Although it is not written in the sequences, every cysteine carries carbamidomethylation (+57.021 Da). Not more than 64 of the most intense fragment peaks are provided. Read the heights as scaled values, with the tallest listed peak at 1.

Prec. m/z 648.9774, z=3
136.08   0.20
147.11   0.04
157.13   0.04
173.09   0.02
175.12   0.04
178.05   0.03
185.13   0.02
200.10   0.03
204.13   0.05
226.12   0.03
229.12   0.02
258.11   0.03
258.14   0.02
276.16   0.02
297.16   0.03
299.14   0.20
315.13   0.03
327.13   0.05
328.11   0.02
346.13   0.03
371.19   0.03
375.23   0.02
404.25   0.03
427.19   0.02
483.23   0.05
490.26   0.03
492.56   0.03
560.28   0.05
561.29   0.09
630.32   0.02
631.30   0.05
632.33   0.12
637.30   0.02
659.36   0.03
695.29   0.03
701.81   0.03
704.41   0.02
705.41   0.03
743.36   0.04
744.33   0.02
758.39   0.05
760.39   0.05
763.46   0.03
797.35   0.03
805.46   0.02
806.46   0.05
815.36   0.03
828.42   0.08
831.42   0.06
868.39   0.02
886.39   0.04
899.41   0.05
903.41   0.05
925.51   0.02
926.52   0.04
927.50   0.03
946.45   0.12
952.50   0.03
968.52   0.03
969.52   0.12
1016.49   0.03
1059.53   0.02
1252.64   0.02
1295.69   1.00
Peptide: AATAGEAN(deam)GAALDAQAADVEK - 0.90
PTMs: deamidation on N8
Formula: C79H129N23O34
Theoretical neutral mass: 1943.9072 Da
Precursor mass error: +1.6 ppm
Protein's organism: Enterobacter cloacae
Stretches of unproven order: A1-A10
Peak labels: 147.11 [y1] | 200.10 [GAA internal] | 226.12 [b3-H2O] | 258.11 [AGE internal] | 258.14 [y2-H2O] | 276.16 [y2] | 297.16 [b4-H2O] | 315.13 [DAQ internal] | 371.19 [AALD internal] | 375.23 [y3] | 483.23 [b6-H2O] | 490.26 [y4] | 561.29 [y5] | 632.33 [y6] | 743.36 [y7-NH3] | 760.39 [y7] | 797.35 [b10-H2O] | 815.36 [b10] | 831.42 [y8] | 868.39 [b11-H2O] | 886.39 [b11] | 946.45 [y9] | 1059.53 [y10]

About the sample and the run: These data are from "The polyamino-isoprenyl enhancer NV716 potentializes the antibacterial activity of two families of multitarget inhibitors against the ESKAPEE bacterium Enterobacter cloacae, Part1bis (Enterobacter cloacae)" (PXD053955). Sample: Enterobacter cloacae. Sample details: strain: ATCC 23355; material: cell lysate; extract: streptavidin enrichment of click-labelled proteins. For digestion, trypsin was used. Instrument = Q Exactive Plus. Fragments with a clear isotope pattern were recalculated as singly charged ions.